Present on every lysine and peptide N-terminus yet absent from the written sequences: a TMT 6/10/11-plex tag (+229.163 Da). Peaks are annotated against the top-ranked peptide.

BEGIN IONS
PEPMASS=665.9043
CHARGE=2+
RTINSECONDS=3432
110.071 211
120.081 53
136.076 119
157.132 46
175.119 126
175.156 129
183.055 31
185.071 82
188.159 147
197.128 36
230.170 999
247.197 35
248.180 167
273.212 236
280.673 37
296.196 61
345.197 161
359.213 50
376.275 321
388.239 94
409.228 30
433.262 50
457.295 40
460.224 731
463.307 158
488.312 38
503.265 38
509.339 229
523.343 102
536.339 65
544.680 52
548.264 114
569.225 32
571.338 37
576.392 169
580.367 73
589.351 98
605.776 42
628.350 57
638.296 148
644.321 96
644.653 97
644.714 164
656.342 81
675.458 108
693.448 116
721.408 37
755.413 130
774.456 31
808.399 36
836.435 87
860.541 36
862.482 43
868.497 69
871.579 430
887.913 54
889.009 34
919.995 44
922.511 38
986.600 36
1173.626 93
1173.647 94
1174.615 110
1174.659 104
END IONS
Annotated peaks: 376.28 (y1+ +K) | 463.31 (y2+ +S) | 576.39 (y3+ +I) | 675.46 (y4+ +V) | 871.58 (y6+ +PV) | 986.60 (y7+ +N[+0.9840]) | 345.20 (b1+ +D) | 460.22 (b2+ +N[+0.9840]) | 656.34 (b4+ +PV) | 755.41 (b5+ +V) | 868.50 (b6+ +I) | 628.35 (a4+) | 296.20 (internal-PVV) | 230.17 (intact tag)
Suggested sequence: DN[+0.9840]PVVISK, 99%
Mods: deamidation on N2 | Elemental formula: C54[13C]8H105N11[15N]2O18 | Calculated monoisotopic mass: 1329.7910 Da | Precursor error: +2.3 ppm | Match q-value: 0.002 | Measured neutral mass: 1329.794 Da

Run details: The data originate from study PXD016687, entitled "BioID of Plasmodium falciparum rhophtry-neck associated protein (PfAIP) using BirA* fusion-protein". Species: Plasmodium falciparum. Recorded for this sample: material: schizont-infected erythrocytes; genotype: PfAIP-2xFKBP-GFP with mCherry-FRB-BirA* ligase; extract: streptavidin enrichment of biotinylated proteins; method: TMT labelling, nanoLC-MS/MS Q Exactive Plus, positive DDA; mixed samples: rapalog-treated and untreated. Protease for the digest: trypsin.